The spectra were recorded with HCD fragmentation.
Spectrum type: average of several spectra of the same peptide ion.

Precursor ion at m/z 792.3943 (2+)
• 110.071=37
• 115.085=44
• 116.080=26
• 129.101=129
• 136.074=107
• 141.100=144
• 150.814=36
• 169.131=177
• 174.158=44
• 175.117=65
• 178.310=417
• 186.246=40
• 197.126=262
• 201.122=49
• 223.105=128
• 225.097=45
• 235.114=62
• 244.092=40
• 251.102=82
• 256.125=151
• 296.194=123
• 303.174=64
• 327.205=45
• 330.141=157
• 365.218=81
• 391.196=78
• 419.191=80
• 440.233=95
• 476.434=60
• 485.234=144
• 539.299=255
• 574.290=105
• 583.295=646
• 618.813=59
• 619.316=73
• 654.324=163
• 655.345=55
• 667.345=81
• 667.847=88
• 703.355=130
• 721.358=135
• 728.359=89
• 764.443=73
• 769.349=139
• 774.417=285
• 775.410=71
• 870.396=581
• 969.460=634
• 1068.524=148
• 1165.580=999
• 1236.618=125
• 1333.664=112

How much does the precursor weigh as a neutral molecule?
Applying (m/z − 1.00728) × 2 yields 1582.774 Da.

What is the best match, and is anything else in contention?
YSPAPVVTDDVHQR (0.99)

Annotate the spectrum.
110.071 = imm(H), 136.074 = imm(Y), 169.131 = internal PV-CO, 175.117 = y1, 197.126 = internal PV, 201.122 = internal VT, 223.105 = a2, 251.102 = b2, 256.125 = internal SPA, 296.194 = internal PVV, 303.174 = y2, 330.141 = b3-H2O, 365.218 = internal PAPV, 391.196 = a4, 419.191 = b4, 440.233 = y3, 485.234 = y8++, 539.299 = y4, 574.290 = y10-H2O++, 583.295 = y10++, 618.813 = y11++, 619.316 = y11++ isotope, 654.324 = y5, 667.345 = y12++, 667.847 = y12++ isotope, 769.349 = y6, 870.396 = y7, 969.460 = y8, 1068.524 = y9, 1165.580 = y10, 1236.618 = y11, 1333.664 = y12

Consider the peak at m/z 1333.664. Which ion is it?
The peak at m/z 1333.664 is assigned to y12, which represents the last 12 residues (PAPVVTDDVHQR), charge 1+.